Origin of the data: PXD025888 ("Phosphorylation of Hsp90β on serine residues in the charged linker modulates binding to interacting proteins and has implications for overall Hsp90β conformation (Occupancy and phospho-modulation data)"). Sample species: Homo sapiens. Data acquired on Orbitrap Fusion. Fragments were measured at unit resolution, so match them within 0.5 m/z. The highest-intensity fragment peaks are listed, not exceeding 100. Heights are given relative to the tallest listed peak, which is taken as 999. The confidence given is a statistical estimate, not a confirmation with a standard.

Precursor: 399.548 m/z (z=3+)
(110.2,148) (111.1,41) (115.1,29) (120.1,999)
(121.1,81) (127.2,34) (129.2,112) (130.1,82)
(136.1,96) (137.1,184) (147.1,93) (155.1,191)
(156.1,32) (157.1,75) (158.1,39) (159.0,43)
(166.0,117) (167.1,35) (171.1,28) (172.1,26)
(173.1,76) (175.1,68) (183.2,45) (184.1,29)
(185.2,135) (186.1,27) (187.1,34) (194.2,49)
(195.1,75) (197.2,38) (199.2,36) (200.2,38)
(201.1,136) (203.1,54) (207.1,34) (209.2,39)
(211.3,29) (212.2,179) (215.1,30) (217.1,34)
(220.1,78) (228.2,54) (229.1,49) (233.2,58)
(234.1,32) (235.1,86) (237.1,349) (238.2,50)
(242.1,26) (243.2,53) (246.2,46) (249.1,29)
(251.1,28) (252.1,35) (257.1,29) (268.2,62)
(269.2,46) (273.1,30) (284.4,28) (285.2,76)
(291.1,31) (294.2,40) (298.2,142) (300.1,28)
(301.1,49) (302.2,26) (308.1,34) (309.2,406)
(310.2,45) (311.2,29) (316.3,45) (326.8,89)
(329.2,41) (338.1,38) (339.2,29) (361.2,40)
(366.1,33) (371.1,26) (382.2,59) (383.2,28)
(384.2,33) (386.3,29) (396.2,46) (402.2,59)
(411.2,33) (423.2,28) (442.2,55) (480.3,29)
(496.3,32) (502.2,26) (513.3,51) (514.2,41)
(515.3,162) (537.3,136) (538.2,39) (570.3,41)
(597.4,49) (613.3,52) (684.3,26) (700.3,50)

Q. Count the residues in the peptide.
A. A total of 11 residues.

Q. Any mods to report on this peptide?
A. Yes. Mods: a heavy SILAC label on K11.

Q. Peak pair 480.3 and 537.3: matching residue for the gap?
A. Difference 57.0, in line with glycine (G) (residue mass 57.0).

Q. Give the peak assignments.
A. 155.1 [y1]; 212.2 [y2]; 309.2 [y3]; 480.3 [y5]; 537.3 [y6]; 684.3 [y7]; 237.1 [b2]; 513.3 [b4]; 137.1 [y1-H2O]; 209.2 [a2]; 120.1 [immonium F]; 136.1 [immonium Y]; 538.2 [y6 13C]

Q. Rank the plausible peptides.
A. VHYLFGGNPGK(+8), very high, 99%

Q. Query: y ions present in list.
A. y1, y2, y3, y5, y6 and y7.

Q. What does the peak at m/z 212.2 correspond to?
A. Peak at m/z 212.2, assigned y2: the last 2 residues (GK), charge 1+.

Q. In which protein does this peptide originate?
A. Muskelin (MKLN1, Q9UL63), residues 597 to 607.

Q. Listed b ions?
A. b2 and b4.